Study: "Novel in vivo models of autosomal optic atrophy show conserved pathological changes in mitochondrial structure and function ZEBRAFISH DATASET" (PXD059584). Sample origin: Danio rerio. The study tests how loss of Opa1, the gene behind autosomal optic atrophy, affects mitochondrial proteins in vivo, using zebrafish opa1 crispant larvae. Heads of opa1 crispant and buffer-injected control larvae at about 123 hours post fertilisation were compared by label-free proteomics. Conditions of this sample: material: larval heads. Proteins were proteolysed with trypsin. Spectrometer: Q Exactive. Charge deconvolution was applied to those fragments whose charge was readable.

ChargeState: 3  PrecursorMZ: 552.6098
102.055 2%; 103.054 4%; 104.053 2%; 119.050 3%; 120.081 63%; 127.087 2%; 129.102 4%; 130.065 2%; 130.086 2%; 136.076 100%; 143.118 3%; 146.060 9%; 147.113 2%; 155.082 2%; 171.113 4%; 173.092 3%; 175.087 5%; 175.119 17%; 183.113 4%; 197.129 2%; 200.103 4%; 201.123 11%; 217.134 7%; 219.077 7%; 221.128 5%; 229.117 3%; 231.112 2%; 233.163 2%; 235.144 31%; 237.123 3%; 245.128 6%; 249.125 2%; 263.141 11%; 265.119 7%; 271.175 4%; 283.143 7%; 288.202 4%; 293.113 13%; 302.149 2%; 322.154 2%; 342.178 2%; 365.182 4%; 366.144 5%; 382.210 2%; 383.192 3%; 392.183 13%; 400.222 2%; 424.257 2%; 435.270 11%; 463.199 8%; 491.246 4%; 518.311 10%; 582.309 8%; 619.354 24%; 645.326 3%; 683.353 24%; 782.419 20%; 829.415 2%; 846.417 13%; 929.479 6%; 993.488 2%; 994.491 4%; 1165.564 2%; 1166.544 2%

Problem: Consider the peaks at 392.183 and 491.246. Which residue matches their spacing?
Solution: A difference of 99.063 is observed; it matches valine (V), residue mass 99.068.

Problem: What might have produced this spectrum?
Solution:
- VYEVATFYTM[Oxidation]FLR: 0.99

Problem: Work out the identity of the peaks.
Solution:
136.076,immonium Y
120.081,immonium F
235.144,a2+
619.354,y5-CH4SO+
683.353,y5+
782.419,y6-CH4SO+
175.119,y1+
293.113,int(YE)
846.417,y6+
392.183,b3+
435.270,y3+
201.123,int(EV-CO)
263.141,b2+
518.311,y4-CH4SO+
582.309,y4+
265.119,int(YT)
283.143,y4-NH3++
245.128,b2-H2O+
221.128,int(TF-CO)
491.246,b4+
288.202,y2+
171.113,int(VA)
271.175,y2-NH3+
645.326,b6-H2O+
237.123,int(YT-CO)
143.118,int(VA-CO)
173.092,int(AT)
229.117,int(EV)
231.112,int(TF-H2O)
342.178,y5++
249.125,int(TF)
993.488,y7+
102.055,immonium E
104.053,immonium M
155.082,int(AT-H2O)
1165.564,y9+

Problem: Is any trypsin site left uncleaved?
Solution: Missed sites: 0.

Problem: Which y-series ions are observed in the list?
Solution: y1, y2, y3, y4, y5, y6, y7 and y9.

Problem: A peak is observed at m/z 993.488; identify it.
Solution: The identity of the m/z 993.488 peak is y7+: the last 7 residues (FYTMFLR), charge 1+.

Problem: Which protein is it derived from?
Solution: NADH dehydrogenase [ubiquinone] flavoprotein 2, mitochondrial (ndufv2, Q6PBX8), residues 107 to 119.